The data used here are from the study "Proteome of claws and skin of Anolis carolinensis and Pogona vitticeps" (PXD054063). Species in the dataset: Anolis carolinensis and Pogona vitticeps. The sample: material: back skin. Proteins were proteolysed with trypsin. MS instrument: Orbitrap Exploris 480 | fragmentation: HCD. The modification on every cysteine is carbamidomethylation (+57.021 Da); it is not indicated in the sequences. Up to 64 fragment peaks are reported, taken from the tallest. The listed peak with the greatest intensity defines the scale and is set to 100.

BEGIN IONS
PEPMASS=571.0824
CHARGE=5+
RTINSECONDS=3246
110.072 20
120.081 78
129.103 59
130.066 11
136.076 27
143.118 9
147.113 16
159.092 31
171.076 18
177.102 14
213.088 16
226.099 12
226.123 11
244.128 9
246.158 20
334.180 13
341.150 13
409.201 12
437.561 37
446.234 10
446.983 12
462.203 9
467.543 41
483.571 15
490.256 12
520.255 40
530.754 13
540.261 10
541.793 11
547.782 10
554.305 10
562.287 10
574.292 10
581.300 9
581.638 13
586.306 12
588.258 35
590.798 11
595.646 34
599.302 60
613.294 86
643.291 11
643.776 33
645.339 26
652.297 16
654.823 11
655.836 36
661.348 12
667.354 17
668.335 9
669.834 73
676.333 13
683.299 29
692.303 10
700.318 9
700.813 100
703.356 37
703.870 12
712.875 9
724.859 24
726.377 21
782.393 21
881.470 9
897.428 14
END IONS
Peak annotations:
246.158 → y2 +AR
446.234 → y4 +AE
574.292 → y5 +Q
645.339 → y6 +A
782.393 → y7 +H
897.428 → y8 +D
530.754 → y9(2+) +Y
588.258 → y10(2+) +D
652.297 → y11(2+) +Q
700.813 → y12(2+) +P
467.543 → y12(3+)
520.255 → b8(2+)
613.294 → b9(2+) +W
409.201 → b9(3+)
669.834 → b10(2+) +I
726.377 → b11(2+) +L
643.291 → y11-H2O(2+)
643.776 → y11-NH3(2+)
692.303 → y12-NH3(2+)
244.128 → int(DK)
110.072 → H immonium
136.076 → Y immonium
159.092 → W immonium
Ranked matches:
  MDKEEIRHWILPQDYDHAQAEAR (confidence 0.99)
Modifications: none
Elemental formula: C124H187N37O39S
Mass error: +8.7 ppm
Bonds covered: 13 of 22
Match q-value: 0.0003
Residues the ladder does not order: M1-H8, A20-E21, A22-R23